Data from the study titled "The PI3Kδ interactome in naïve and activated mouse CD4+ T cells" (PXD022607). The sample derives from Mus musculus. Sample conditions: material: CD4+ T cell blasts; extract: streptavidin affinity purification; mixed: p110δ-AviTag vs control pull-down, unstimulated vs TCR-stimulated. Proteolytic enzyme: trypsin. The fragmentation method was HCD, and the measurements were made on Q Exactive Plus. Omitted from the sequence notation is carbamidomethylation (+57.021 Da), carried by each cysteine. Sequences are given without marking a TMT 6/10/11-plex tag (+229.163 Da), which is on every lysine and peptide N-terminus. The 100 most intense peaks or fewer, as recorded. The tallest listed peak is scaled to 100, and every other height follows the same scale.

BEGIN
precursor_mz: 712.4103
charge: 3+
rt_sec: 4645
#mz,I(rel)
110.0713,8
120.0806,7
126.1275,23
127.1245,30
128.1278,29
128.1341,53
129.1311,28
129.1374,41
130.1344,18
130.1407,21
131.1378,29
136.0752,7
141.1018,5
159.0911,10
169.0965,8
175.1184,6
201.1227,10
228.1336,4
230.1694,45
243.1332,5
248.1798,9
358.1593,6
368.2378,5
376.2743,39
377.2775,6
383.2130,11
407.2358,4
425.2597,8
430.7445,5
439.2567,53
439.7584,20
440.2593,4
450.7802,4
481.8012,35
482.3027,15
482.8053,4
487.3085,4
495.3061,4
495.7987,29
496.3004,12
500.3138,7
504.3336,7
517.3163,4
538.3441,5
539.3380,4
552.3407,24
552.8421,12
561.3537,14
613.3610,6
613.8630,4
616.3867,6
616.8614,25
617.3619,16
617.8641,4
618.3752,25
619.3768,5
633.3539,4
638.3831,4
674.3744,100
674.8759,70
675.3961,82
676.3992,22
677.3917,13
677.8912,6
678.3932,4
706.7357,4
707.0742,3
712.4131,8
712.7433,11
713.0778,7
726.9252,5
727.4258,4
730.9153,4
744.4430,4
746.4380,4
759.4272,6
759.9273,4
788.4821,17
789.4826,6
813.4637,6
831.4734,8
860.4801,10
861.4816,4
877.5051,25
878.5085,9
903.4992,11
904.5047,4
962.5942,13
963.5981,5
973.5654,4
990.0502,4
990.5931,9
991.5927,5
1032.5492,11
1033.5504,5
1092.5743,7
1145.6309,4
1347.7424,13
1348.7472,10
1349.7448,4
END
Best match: RYTLNILEDIGGGQK (confident)
PTMs: only the fixed ones
Chemical formula: C89[13C]8H161N23[15N]2O28
Matched intensity: 81%
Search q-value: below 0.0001
Species: Mus musculus
Observed mass: 2134.209 Da
Identified fragments: reporter (126.1275); reporter (127.1245); reporter (128.1278); reporter (128.1341); reporter (129.1311); reporter (129.1374); reporter (130.1344); reporter (130.1407); reporter (131.1378); immonium Y (136.0752); LN internal (228.1336); cleaved tag (230.1694); LE internal (243.1332); LED internal (358.1593); y1+ (376.2743); y1+ isotope (377.2775); b5-NH3++ (430.7445); b5++ (439.2567); b5++ isotope (439.7584); b5++ 2nd isotope (440.2593); y2-NH3+ (487.3085); b6++ (495.7987); b6++ isotope (496.3004); y2+ (504.3336); b7++ (552.3407); b7++ isotope (552.8421); y3+ (561.3537); b8++ (616.8614); b8++ isotope (617.3619); b8++ 2nd isotope (617.8641); y4+ (618.3752); y4+ isotope (619.3768); b3-NH3+ (633.3539); b9++ (674.3744); b9++ isotope (674.8759); y5+ (675.3961); y5+ isotope (676.3992); p+++ (712.4131); p+++ isotope (712.7433); p+++ 2nd isotope (713.0778); b10++ (730.9153); b4-NH3+ (746.4380); b11++ (759.4272); b11++ isotope (759.9273); y6+ (788.4821); y6+ isotope (789.4826); b5-NH3+ (860.4801); b5-NH3+ isotope (861.4816); b5+ (877.5051); b5+ isotope (878.5085); y7+ (903.4992); y7+ isotope (904.5047); a6+ (962.5942); a6+ isotope (963.5981); b6-NH3+ (973.5654); b6+ (990.5931); b6+ isotope (991.5927); y8+ (1032.5492); y8+ isotope (1033.5504); y9+ (1145.6309); b9+ (1347.7424); b9+ isotope (1348.7472); b9+ 2nd isotope (1349.7448)